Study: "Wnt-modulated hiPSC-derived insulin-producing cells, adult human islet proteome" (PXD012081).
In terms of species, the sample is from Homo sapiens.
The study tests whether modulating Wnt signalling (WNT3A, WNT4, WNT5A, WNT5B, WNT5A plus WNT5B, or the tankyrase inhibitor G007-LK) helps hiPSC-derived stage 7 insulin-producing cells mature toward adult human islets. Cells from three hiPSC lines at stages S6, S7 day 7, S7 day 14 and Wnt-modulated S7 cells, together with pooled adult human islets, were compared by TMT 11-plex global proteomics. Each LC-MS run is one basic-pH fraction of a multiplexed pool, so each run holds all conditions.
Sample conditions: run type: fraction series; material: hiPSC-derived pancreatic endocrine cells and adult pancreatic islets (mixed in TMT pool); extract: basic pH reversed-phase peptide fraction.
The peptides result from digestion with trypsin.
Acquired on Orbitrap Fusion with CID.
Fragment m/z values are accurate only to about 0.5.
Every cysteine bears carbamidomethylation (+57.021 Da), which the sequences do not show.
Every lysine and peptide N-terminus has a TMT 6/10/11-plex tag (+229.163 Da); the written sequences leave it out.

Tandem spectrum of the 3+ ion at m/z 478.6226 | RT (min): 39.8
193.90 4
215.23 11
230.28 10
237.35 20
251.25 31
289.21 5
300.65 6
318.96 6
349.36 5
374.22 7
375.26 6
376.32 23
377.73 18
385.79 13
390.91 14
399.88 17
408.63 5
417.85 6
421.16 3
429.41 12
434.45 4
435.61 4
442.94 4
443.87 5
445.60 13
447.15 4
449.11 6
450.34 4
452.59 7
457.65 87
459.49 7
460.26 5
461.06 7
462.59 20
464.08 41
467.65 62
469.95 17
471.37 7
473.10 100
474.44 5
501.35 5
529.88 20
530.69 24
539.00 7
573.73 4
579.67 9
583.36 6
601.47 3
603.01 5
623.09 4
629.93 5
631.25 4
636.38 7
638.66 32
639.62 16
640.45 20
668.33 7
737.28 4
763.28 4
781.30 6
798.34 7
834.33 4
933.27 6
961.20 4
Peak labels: y2 or a2 (473.10), y6++ (467.65), b2++ (251.25), y1 (376.32), y2++ (237.35), b7++ (529.88), b5++ (399.88), b5-H2O++ or b5-NH3++ (390.91), b5 (798.34), y5 (834.33), y4 (737.28)
Best match: RDVPTYPK
Estimated confidence: confident, 99%
Error: +1.1 ppm; Share of listed intensity explained: 36%; Neutral mass: 1432.846 Da; Order not fixed by the main ion series: R1-D2